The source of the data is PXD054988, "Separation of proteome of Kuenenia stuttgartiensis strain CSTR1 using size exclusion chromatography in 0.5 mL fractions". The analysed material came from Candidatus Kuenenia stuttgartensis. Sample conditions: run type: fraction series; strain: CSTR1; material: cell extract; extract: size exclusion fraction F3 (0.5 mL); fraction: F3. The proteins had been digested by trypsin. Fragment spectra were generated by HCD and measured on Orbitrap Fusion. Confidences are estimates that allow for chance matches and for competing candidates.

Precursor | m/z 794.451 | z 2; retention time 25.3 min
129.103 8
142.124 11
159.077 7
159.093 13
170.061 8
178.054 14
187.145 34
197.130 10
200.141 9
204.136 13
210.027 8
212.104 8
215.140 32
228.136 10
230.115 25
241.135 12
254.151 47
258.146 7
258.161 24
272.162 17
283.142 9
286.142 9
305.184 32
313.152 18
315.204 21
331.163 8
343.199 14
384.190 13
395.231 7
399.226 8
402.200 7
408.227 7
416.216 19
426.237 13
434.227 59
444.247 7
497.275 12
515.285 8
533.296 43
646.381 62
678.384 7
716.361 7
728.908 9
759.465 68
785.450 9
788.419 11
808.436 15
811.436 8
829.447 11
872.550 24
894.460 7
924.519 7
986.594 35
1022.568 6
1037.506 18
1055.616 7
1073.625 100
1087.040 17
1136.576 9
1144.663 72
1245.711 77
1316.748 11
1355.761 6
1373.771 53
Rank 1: LTGATASNIILVETGK, probability 99%
Theoretical neutral mass: 1586.8879 Da; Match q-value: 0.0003; Protein match: S-layer protein (KsCSTR_09970, A0A6G7GLF5); Precursor neutral mass: 1586.887 Da; Specificity: one end was not made by the enzyme
Marked peaks:
1073.625,y10
1245.711,y12
1144.663,y11
759.465,y7
646.381,y6
434.227,y4
1373.771,y14
254.151,b3-H2O
533.296,y5
986.594,y9
187.145,a2
305.184,y3
215.140,b2
230.115,internal-TGA
872.550,y8
315.204,a4
416.216,y4-H2O
272.162,b3
343.199,b4
426.237,b5-H2O
204.136,y2
497.275,b6-H2O
829.447,b9
1316.748,y13
228.136,internal-NI
197.130,b2-H2O
785.450,parent-H2O^2
200.141,internal-NI-CO
728.908,y15-H2O^2
515.285,b6
212.104,internal-TGA-H2O
129.103,y1-H2O
811.436,b9-H2O
331.163,internal-TGAT
924.519,b10-H2O
159.077,internal-TG
716.361,b8
678.384,y14-H2O^2
444.247,b5
1055.616,b11
1355.761,y14-H2O